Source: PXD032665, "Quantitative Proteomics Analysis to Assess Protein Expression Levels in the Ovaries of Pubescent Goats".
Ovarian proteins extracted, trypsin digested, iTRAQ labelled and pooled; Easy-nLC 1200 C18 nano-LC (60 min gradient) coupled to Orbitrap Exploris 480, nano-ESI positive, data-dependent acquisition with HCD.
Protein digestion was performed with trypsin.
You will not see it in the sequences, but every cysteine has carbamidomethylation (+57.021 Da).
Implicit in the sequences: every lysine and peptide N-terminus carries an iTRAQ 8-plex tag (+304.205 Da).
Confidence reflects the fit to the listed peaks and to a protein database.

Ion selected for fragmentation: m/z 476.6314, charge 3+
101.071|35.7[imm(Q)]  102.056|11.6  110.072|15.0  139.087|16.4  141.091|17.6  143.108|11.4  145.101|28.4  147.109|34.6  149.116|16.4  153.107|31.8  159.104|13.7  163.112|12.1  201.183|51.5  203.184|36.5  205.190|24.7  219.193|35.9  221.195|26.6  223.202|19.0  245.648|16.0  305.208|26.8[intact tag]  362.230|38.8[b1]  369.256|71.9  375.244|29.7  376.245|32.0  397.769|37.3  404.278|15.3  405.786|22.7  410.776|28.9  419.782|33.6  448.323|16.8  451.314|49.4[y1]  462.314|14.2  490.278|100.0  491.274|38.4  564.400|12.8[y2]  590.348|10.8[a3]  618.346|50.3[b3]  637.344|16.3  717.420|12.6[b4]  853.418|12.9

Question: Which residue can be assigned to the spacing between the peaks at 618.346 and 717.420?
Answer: The residue mass of valine (V) is 99.068, which matches the gap of 99.074.

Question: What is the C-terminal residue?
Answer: K, lysine.

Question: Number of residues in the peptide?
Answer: The peptide is 7 residues long.

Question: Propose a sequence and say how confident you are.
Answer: GQQVFLK, probability 98%